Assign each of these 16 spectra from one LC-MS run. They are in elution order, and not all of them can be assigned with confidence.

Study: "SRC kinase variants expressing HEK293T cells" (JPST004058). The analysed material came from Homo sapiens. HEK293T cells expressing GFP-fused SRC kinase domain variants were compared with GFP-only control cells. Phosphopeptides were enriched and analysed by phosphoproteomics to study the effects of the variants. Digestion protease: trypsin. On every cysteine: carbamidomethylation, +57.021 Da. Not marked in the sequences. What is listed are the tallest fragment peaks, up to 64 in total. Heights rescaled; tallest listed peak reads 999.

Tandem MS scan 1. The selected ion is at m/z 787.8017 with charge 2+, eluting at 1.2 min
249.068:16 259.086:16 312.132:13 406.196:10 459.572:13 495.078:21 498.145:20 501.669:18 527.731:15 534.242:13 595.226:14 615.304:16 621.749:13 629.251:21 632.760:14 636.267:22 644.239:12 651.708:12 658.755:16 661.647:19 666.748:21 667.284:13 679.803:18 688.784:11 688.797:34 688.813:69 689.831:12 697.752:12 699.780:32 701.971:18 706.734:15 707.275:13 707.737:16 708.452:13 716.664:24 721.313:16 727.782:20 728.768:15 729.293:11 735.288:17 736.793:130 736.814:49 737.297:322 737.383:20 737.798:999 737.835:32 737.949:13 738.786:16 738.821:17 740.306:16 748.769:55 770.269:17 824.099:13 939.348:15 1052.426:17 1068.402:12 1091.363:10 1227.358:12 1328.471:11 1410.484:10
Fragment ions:
644.239 y5
312.132 b3 +SHS
666.748 y13-H2O²⁺
735.288 y14-H2O²⁺
1410.484 b14-H2O
738.821 prec-H3PO4²⁺
Top hit: SHSSSASSAESQDS[Phospho]K
Confidence: 0.15
Next best: SHSSSASSAES[Phospho]QDSK, probability 0.15; SHSSSASS[Phospho]AESQDSK, probability 0.05; SHSSS[Phospho]ASSAESQDSK, probability 0.05; something else, probability 0.60

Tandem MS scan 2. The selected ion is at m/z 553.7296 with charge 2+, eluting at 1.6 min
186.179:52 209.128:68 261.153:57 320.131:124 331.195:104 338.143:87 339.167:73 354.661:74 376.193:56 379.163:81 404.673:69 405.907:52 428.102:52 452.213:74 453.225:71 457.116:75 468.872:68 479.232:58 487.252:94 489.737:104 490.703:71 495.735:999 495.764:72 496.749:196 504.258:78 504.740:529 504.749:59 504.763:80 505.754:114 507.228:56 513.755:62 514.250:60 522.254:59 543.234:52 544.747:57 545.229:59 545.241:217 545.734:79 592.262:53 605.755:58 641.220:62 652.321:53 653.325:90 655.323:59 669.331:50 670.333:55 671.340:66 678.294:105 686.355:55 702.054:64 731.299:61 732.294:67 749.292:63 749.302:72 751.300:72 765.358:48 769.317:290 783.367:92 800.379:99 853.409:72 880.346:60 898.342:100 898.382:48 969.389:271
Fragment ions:
331.195 y3 +PSK
769.317 y7
898.342 y8 +E
969.389 y9 +A
338.143 b3 +HAE
487.252 y5-H3PO4
671.340 y7-H3PO4
751.300 y7-H2O
800.379 y8-H3PO4
880.346 y8-H2O
320.131 b3-H2O
504.740 prec-H3PO4²⁺
Top hit: HAEPSSS[Phospho]PSK
Confidence: 0.55
Next best: HAEPSS[Phospho]SPSK, probability 0.30; HAEPS[Phospho]SSPSK, probability 0.10
Taxon: Homo sapiens

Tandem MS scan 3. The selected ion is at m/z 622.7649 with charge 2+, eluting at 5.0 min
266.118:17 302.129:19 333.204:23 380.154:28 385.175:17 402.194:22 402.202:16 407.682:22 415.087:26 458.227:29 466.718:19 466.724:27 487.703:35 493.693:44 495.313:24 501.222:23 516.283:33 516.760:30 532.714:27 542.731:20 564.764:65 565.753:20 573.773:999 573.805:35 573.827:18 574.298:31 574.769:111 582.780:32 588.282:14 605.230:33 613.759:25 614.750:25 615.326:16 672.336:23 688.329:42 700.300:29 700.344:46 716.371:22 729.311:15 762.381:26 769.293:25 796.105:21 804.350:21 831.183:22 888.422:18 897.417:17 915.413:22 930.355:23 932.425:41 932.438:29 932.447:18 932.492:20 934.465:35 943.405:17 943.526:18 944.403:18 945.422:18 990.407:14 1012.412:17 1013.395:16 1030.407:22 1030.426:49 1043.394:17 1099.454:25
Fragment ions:
407.682 y7²⁺
943.405 y8 +E
1030.426 y9 +S
302.129 b3 +DVS
688.329 b6 +ETR
402.202 y4-H3PO4
615.326 y6-H3PO4
716.371 y7-H3PO4
932.447 y9-H3PO4
1012.412 y9-H2O
1013.395 y9-NH3
466.724 y9-H3PO4²⁺
573.773 prec-H3PO4²⁺
613.759 prec-H2O²⁺
944.403 y8+i
Top hit: DVSETRGS[Phospho]EGK
Confidence: 0.99
Taxon: Homo sapiens

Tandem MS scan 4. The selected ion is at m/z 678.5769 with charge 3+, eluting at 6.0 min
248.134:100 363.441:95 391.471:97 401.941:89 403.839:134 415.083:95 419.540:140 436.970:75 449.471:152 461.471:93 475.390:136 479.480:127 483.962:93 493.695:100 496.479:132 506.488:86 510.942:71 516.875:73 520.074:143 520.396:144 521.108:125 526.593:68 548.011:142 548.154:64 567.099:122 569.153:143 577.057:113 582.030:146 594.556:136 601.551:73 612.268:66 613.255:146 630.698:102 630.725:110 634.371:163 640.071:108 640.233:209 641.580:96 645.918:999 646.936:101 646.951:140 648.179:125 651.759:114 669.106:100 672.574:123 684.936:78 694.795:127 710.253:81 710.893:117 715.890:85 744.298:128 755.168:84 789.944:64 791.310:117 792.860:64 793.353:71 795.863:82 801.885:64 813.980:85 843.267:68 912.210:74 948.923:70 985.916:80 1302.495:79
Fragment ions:
548.154 b4
694.795 y12-H3PO4²⁺
843.267 b7-H3PO4
645.918 prec-H3PO4³⁺
672.574 prec-H2O³⁺
Top hit: HQS[Phospho]DPS[Phospho]EDEDERSSQK
Confidence: 0.30
Next best: HQS[Phospho]DPSEDEDERS[Phospho]SQK, probability 0.15; HQS[Phospho]DPSEDEDERSS[Phospho]QK, probability 0.15; something else, probability 0.40

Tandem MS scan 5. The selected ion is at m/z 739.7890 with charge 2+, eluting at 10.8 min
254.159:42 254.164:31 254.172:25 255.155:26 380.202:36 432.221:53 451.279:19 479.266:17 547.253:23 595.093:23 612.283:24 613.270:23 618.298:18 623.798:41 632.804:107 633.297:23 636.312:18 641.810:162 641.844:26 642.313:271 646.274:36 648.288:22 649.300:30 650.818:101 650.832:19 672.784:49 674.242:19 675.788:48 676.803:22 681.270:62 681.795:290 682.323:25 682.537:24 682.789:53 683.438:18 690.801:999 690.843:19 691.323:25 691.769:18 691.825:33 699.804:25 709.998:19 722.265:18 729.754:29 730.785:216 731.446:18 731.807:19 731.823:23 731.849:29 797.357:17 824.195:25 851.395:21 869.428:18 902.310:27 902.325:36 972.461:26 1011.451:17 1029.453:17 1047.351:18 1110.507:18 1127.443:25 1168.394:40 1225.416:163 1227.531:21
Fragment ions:
432.221 y3 +QER
547.253 y4 +D
648.288 y5 +T
902.325 y7 +S[Phospho]S
1168.394 y9 +S[Phospho]V
1225.416 y10 +G
254.159 b2 +RP
1047.351 b9
1127.443 y10-H3PO4
380.202 b4-H3PO4
479.266 b5-H3PO4
646.274 b6-H3PO4
690.801 prec-H3PO4²⁺
730.785 prec-H2O²⁺
Top hit: RPGS[Phospho]VS[Phospho]STDQER
Confidence: 0.70
Next best: RPGS[Phospho]VSS[Phospho]TDQER, probability 0.20; RPGS[Phospho]VSST[Phospho]DQER, probability 0.05
Taxon: Homo sapiens

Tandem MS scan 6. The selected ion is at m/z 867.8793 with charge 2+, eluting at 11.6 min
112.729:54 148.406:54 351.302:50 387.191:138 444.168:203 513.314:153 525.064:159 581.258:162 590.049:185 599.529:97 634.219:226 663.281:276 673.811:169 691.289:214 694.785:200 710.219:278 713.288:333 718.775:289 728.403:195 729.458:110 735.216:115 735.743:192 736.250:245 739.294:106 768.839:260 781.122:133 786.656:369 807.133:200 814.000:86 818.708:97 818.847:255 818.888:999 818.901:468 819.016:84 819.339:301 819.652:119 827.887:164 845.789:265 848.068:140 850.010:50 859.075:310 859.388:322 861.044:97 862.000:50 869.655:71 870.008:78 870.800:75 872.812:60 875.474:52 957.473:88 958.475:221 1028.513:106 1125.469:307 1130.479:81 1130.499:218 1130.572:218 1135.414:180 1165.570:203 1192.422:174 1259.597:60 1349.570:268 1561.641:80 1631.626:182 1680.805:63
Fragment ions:
513.314 y4
728.403 y6 +QS
957.473 y8 +ND
739.294 y12²⁺
387.191 b3 +KEE
1135.414 b9
1349.570 b12-H3PO4
818.888 prec-H3PO4²⁺
Top hit: KEESHS[Phospho]NDQSPQIR
Confidence: 0.50
Next best: KEES[Phospho]HSNDQSPQIR, probability 0.45
Taxon: Homo sapiens

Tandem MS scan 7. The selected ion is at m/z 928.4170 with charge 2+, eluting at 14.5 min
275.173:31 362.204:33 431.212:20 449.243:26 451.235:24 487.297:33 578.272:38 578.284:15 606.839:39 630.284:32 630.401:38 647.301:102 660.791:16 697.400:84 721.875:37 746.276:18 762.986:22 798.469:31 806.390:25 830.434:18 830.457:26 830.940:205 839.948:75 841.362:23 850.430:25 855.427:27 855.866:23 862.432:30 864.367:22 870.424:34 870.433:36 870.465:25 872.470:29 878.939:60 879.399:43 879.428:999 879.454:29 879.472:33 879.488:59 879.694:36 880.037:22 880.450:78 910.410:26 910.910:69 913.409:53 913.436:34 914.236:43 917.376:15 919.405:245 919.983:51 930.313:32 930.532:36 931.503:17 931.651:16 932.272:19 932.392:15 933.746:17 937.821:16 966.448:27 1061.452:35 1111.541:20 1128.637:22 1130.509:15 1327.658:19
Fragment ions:
275.173 y2 +QK
362.204 y3 +S
449.243 y4 +S
578.272 y5 +E
1061.452 y9
1111.541 b10
647.301 y6-H3PO4
862.432 y8-H3PO4
697.400 b7-H3PO4
879.399 b8-NH3
966.448 b9-NH3
879.428 prec-H3PO4²⁺
919.405 prec-H2O²⁺
Top hit: LS[Phospho]SLRASTSKS[Phospho]ESSQK
Confidence: 0.30
Next best: LSS[Phospho]LRASTSKS[Phospho]ESSQK, probability 0.25; LSSLRAS[Phospho]TSKS[Phospho]ESSQK, probability 0.10; something else, probability 0.35

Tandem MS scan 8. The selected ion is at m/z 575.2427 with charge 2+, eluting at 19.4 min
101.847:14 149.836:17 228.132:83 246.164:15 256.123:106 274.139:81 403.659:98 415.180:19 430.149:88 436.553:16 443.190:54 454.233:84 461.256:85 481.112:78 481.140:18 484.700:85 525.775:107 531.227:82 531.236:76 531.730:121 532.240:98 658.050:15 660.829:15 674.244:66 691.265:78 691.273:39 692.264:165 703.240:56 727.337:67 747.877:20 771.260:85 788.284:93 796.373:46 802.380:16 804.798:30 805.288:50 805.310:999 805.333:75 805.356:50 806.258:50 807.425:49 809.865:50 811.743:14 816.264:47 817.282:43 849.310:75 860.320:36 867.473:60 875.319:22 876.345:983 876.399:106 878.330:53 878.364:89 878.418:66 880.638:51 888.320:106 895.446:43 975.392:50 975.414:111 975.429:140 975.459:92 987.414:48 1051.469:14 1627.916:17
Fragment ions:
531.236 y3 +Y[Phospho]IR
691.265 y4 +C
805.310 y5 +N
876.345 y6 +A
975.414 y7 +V
531.730 y8²⁺ +S
274.139 b3 +SSV
674.244 y4-NH3
788.284 y5-NH3
Top hit: SSVANCY[Phospho]IR
Confidence: 0.99
Taxon: Homo sapiens

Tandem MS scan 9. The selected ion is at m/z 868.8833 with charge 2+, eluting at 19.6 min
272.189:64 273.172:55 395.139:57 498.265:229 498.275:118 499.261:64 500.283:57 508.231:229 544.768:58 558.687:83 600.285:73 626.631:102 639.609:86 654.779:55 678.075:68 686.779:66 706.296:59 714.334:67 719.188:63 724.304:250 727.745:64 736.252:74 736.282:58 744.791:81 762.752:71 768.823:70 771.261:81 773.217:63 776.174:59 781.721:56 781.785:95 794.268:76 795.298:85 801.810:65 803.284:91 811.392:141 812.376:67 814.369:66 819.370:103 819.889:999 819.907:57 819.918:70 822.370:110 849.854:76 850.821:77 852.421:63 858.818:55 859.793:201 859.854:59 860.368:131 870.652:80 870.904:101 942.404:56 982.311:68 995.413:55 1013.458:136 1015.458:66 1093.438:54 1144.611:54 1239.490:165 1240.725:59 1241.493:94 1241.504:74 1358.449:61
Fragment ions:
498.265 y4
714.334 y6 +TD
1013.458 y9 +PSD
395.139 b3 +RAS[Phospho]
508.231 b4 +I
724.304 b6 +SE
1239.490 b11
706.296 b6-H2O
819.889 prec-H3PO4²⁺
860.368 prec-NH3²⁺
Top hit: RAS[Phospho]ISEPSDTDPEPR
Confidence: 0.80
Next best: RASIS[Phospho]EPSDTDPEPR, probability 0.10
Taxon: Homo sapiens

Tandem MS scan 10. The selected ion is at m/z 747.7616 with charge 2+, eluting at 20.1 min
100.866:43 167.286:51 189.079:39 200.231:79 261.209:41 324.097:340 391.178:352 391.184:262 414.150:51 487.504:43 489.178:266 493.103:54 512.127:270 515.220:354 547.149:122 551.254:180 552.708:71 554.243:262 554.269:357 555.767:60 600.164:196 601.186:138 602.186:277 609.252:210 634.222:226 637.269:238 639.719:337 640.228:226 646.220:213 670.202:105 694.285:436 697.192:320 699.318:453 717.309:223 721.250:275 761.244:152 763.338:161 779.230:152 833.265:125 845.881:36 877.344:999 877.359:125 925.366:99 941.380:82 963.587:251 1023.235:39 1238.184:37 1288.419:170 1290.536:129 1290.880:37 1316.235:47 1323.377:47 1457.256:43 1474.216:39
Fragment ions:
391.184 y3 +DEK
554.243 y4 +Y
717.309 y5 +Y
877.344 y6 +C
639.719 y9²⁺ +SY[Phospho]A
547.149 b4
600.164 b5-H2O
Top hit: ESSY[Phospho]ACYYDEK
Confidence: 0.90
Next best: ESS[Phospho]YACYYDEK, probability 0.05
Taxon: Homo sapiens

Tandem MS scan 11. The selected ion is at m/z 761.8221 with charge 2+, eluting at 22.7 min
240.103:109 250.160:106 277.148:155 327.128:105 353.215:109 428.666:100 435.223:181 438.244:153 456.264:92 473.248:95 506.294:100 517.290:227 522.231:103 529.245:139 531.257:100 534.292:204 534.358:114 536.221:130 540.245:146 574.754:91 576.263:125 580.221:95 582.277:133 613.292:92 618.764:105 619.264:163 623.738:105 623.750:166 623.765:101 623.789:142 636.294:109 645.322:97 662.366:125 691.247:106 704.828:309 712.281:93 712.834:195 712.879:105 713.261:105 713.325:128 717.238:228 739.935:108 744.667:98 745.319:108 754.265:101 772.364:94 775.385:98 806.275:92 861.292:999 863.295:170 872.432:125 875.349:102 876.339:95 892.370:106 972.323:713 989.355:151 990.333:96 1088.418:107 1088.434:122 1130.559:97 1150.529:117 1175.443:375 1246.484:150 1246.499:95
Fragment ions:
536.221 y4
717.238 y5 +T[Phospho]
861.292 y7 +GS
989.355 y8 +Q
1088.418 y9 +V
1175.443 y10 +S
1246.484 y11 +A
623.750 y11²⁺
435.223 b4
534.292 b5 +V
438.244 y4-H3PO4
619.264 y5-H3PO4
972.323 y8-NH3
574.754 y11-H3PO4²⁺
645.322 b6-NH3
506.294 a5
712.834 prec-H3PO4²⁺
Top hit: YIASVQGST[Phospho]PS[Phospho]PR
Confidence: 0.98
Taxon: Homo sapiens

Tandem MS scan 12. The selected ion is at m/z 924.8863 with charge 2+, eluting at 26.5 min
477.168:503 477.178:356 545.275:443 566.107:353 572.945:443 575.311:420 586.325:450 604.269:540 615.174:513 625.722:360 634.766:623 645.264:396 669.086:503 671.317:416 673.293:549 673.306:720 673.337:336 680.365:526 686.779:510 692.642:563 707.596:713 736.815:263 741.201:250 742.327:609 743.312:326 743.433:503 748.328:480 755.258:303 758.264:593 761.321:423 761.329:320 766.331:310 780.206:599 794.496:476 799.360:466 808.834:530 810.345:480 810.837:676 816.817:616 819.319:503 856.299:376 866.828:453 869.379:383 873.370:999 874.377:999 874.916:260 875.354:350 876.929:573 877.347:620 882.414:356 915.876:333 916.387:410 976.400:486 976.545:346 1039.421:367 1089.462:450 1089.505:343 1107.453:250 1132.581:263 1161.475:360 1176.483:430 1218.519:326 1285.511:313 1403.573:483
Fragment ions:
477.178 y3 +SY[Phospho]K
673.293 y5 +PV
873.370 y7 +EA
1403.573 y11
766.331 y12²⁺ +Q
874.377 y14²⁺ +ES
761.321 b6
875.354 b7 +N
976.400 b8 +T
1176.483 b10 +EA
743.312 b6-H2O
915.876 prec-H2O²⁺
916.387 prec-NH3²⁺
Top hit: TESQWENTEAPVSY[Phospho]K
Confidence: 0.95
Taxon: Homo sapiens

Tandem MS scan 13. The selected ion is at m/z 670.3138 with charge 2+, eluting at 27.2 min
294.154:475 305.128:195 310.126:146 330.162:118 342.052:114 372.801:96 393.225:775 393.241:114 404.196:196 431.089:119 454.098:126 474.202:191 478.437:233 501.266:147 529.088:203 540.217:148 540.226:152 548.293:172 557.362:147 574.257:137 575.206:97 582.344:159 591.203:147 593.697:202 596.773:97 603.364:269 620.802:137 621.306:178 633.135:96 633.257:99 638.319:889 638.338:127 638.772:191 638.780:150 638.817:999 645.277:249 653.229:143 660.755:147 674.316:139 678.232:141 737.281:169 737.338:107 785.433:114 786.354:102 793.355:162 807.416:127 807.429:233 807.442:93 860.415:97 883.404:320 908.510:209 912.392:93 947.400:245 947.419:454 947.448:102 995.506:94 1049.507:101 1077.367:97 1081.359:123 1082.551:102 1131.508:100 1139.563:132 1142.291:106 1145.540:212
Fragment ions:
737.281 y5
947.400 y7 +PL
474.202 y7²⁺
1145.540 y9 +VV
294.154 b3 +HGV
393.225 b4 +V
603.364 b6 +PL
305.128 y2-NH3
786.354 y6-CH4SO
883.404 y7-CH4SO
574.257 b10-H2O²⁺
638.319 prec-CH4SO²⁺
Top hit: HGVVPLATY[Phospho]M[Oxidation]R
Confidence: 0.85
Next best: something else, probability 0.15
Taxon: Homo sapiens

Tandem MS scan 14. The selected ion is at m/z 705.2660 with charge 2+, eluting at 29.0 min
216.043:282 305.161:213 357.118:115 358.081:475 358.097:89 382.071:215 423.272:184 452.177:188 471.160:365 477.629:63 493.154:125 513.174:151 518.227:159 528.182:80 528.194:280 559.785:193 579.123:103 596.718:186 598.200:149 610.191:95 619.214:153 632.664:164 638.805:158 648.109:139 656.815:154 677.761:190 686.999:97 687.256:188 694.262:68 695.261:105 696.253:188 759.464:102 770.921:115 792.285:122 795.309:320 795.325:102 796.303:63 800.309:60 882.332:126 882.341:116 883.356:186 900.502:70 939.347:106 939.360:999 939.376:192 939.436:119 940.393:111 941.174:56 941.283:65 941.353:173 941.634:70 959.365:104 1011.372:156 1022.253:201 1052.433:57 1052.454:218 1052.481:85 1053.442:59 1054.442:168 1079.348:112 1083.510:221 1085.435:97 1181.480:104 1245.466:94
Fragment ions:
694.262 y4
795.309 y5 +T
882.341 y6 +S
939.360 y7 +G
1052.454 y8 +I
358.081 b3 +GGY[Phospho]
471.160 b4 +I
528.182 b5 +G
941.283 b8-H2O
696.253 prec-H2O²⁺
216.043 immonium Y(ph)
Top hit: GGY[Phospho]IGSTY[Phospho]FER
Confidence: 0.99
Taxon: Homo sapiens

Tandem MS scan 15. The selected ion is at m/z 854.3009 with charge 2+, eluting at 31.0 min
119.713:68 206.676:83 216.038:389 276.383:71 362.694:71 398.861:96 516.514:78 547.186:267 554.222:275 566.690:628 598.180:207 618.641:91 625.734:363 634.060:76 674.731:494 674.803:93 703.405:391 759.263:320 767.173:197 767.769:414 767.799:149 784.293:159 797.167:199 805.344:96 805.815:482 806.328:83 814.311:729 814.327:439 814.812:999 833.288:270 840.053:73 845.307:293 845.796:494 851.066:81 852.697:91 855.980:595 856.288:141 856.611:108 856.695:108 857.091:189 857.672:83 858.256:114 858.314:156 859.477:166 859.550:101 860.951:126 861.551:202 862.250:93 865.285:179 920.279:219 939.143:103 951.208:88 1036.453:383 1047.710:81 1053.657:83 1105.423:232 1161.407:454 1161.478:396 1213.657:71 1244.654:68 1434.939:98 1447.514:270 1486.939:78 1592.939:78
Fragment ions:
547.186 y3 +Y[Phospho]ER
566.690 y7²⁺
674.731 y9²⁺ +SE
767.769 y10²⁺ +W
1161.407 b8
759.263 y10-NH3²⁺
845.307 prec-H2O²⁺
845.796 prec-NH3²⁺
Top hit: [Acetyl]-MWSEGRY[Phospho]EY[Phospho]ER
Confidence: 0.90
Taxon: Homo sapiens

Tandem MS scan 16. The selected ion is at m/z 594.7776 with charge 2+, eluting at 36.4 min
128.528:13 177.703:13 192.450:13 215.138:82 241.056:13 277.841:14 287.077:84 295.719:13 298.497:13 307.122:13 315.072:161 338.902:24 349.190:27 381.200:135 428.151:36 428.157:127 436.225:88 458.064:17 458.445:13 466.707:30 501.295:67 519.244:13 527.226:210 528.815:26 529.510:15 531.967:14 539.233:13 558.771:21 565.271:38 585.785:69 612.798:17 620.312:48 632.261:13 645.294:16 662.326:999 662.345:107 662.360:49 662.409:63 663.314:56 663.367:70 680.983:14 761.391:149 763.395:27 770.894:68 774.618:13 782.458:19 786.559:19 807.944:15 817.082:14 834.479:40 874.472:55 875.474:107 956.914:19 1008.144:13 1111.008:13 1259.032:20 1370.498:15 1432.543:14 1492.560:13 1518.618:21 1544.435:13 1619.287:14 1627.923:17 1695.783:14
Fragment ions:
436.225 y3 +NFR
565.271 y4 +E
662.326 y5 +P
761.391 y6 +V
381.200 y6²⁺
874.472 y7 +L
315.072 b2 +AY[Phospho]
428.157 b3 +L
527.226 b4 +V
645.294 y5-NH3
287.077 a2
Top hit: AY[Phospho]LVPENFR
Confidence: 0.99
Taxon: Homo sapiens